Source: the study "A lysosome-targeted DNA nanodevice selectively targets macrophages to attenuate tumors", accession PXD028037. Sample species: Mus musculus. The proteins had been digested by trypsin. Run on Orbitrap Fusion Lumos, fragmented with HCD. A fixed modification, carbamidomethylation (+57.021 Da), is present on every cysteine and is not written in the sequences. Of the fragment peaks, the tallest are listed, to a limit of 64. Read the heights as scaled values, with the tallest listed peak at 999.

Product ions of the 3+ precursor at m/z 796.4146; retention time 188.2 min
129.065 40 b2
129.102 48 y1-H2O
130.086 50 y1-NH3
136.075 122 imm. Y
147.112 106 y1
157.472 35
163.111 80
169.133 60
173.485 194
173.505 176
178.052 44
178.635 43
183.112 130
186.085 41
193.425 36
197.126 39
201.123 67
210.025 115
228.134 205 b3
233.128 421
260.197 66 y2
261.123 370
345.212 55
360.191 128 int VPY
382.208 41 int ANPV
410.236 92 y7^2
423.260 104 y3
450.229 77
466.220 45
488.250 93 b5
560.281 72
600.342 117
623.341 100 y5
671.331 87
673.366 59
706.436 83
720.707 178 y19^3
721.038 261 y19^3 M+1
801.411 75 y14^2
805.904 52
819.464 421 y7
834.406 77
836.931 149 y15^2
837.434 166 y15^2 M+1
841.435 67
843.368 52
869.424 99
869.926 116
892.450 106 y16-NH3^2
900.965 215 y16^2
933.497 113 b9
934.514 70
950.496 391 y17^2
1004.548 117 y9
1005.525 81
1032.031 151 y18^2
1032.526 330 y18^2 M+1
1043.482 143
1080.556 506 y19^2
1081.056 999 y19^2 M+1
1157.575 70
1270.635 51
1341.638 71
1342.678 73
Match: GAVPYVQAFDSLLANPVAEYLK with a sodium ion in place of a proton (+21.982 Da) (unlocalised)
Match confidence: very likely, 90%
Other contenders: -
Source protein: Adenylyl cyclase-associated protein 1 (Cap1, P40124); Protein's organism: Mus musculus